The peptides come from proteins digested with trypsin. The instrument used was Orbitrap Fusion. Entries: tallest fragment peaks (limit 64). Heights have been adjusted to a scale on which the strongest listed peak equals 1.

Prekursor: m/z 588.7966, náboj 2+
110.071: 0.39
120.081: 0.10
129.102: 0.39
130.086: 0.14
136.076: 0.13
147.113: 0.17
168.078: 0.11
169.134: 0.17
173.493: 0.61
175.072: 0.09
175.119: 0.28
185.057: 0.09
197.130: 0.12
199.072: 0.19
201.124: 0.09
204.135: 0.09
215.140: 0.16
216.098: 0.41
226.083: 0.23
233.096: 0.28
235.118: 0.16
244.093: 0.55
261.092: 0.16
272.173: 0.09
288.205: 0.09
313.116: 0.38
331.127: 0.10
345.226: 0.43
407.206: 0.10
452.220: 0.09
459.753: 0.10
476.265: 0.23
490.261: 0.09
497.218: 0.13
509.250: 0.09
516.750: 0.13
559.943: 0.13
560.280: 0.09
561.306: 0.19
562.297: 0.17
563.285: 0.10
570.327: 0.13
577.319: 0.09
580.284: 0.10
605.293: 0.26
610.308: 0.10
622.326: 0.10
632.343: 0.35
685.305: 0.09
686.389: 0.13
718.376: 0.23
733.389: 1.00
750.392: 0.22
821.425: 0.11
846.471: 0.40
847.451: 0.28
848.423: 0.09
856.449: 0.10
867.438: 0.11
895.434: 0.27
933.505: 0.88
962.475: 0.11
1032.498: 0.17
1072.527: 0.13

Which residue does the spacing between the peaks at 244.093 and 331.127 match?
The gap amounts to 87.034; the matching residue is serine (S) at residue mass 87.032.

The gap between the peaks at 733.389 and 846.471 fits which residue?
gap=113.082; residue=leucine or isoleucine (L/I); residue mass=113.084

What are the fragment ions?
y1 +R 175.12 | y2 +L 288.21 | y3 +G 345.23 | y5 +TD 561.31 | y6 +A 632.34 | y7 +T 733.39 | y8 +L 846.47 | y9 +S 933.51 | b2 +NE 244.09 | b3 +S 331.13 | b2-H2O 226.08 | b3-H2O 313.12 | a2 216.10 | parent-NH3 2+ 580.28 | internal-LT-H2O 197.13 | internal-SL 201.12 | internal-LT 215.14

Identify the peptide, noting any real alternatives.
NESLTATDGLR
Match confidence: near certain

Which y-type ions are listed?
y1, y2, y3, y5, y6, y7, y8 and y9.

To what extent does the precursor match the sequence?
Expected m/z 588.7964; deviation +0.4 ppm.

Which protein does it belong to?
SH3 and PX domain-containing protein 2A (SH3PXD2A, Q5TCZ1), residues 1000 to 1010.

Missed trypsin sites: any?
Zero missed sites.